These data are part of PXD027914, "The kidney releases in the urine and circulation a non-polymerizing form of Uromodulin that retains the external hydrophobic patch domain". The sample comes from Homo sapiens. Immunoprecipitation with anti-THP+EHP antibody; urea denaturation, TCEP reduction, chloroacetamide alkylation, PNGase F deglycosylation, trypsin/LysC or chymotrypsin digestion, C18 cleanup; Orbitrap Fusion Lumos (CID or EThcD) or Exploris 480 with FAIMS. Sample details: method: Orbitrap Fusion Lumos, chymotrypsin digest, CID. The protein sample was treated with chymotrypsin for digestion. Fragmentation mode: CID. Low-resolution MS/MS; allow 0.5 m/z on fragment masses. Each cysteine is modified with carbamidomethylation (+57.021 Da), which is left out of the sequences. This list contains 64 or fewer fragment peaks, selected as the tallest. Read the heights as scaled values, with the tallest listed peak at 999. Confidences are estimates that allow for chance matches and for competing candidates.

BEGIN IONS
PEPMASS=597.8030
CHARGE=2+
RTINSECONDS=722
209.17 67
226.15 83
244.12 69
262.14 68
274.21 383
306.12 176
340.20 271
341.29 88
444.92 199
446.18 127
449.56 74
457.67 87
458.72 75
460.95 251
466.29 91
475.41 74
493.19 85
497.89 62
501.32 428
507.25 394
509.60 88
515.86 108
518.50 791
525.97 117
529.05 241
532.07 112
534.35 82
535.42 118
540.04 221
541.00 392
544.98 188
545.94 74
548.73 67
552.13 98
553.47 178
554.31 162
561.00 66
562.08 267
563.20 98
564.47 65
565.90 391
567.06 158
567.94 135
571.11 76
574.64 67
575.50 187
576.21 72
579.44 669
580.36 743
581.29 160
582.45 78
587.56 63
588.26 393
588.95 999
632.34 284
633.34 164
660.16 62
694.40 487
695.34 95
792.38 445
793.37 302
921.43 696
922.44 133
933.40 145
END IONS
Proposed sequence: HHGLTTQTGSR (prob. 0.55) / CLKVLTMSGW (prob. 0.10)
The fragments do not clearly separate these candidates.
Measured neutral mass: 1193.591 Da
Fragment ions under the best match: [(262.14, "y2"), (460.95, "y9++"), (933.40, "b9"), (244.12, "y2-H2O"), (632.34, "y6-NH3"), (588.95, "prec-H2O++")]